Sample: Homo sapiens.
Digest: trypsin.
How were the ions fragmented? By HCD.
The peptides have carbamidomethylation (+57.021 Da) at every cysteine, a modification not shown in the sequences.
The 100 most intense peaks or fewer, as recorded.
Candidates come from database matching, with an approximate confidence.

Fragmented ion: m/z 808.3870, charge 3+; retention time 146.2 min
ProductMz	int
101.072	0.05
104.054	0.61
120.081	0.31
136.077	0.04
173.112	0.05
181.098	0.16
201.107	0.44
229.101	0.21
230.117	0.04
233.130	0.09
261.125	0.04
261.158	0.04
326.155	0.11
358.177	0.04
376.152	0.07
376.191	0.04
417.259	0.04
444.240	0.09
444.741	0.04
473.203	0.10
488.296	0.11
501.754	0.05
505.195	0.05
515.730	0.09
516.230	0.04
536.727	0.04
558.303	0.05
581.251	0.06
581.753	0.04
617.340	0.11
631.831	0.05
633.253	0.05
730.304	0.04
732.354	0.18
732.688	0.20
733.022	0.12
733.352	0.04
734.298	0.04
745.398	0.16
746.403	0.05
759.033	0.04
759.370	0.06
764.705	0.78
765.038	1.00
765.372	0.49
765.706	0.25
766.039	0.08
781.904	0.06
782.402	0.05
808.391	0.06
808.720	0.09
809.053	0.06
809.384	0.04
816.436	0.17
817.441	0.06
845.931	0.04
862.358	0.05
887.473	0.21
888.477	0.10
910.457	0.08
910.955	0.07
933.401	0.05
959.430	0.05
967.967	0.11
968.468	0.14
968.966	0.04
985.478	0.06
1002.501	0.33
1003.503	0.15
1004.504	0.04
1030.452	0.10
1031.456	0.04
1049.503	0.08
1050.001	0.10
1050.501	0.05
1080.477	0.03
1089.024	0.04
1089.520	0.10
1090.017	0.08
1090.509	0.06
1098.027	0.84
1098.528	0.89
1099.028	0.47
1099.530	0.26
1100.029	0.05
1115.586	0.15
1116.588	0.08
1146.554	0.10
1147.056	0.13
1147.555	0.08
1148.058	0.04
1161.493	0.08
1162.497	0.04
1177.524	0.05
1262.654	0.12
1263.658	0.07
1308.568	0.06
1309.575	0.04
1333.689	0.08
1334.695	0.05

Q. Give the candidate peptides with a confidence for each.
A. MPPYDEQTQAFIDAAQEARNK
Est. probability: 99%
Could also be: nothing close

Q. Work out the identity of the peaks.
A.
  101.072 immonium Q
  104.054 immonium M
  120.081 immonium F
  136.077 immonium Y
  201.107 a_2
  229.101 b_2
  230.117 int. QT
  233.130 int. PY-28
  261.125 int. PY
  261.158 y_2
  326.155 b_3
  358.177 int. PPY
  376.152 int. PYD
  376.191 int. FID
  417.259 y_3
  444.240 y_8^2
  444.741 y_8^2 iso1
  473.203 int. PPYD
  488.296 y_4
  501.754 y_9^2
  505.195 int. PYDE
  617.340 y_5
  631.831 y_11^2
  633.253 int. PYDEQ
  730.304 int. PPYDEQ
  732.354 y_19^3
  732.688 y_19^3 iso1
  733.022 y_19^3 iso2
  733.352 y_19^3 iso3
  734.298 int. PYDEQT
  745.398 y_6
  746.403 y_6 iso1
  764.705 y_20^3
  765.038 y_20^3 iso1
  765.372 y_20^3 iso2
  765.706 y_20^3 iso3
  781.904 y_14^2
  782.402 y_14^2 iso1
  808.391 parent^3
  808.720 parent^3 iso1
  809.053 parent^3 iso2
  809.384 parent^3 iso3
  816.436 y_7
  817.441 y_7 iso1
  845.931 y_15^2
  887.473 y_8
  888.477 y_8 iso1
  910.457 y_16^2
  910.955 y_16^2 iso1
  967.967 y_17^2
  968.468 y_17^2 iso1
  968.966 y_17^2 iso2
  985.478 y_9-17
  1002.501 y_9
  1003.503 y_9 iso1
  1004.504 y_9 iso2
  1049.503 y_18^2
  1050.001 y_18^2 iso1
  1050.501 y_18^2 iso2
  1089.024 y_19-18^2
  1089.520 y_19-17^2
  1090.017 y_19-17^2 iso1
  1090.509 y_19-17^2 iso2
  1098.027 y_19^2
  1098.528 y_19^2 iso1
  1099.028 y_19^2 iso2
  1099.530 y_19^2 iso3
  1115.586 y_10
  1116.588 y_10 iso1
  1146.554 y_20^2
  1147.056 y_20^2 iso1
  1147.555 y_20^2 iso2
  1148.058 y_20^2 iso3
  1161.493 b_10
  1162.497 b_10 iso1
  1262.654 y_11
  1263.658 y_11 iso1
  1308.568 b_11
  1309.575 b_11 iso1
  1333.689 y_12
  1334.695 y_12 iso1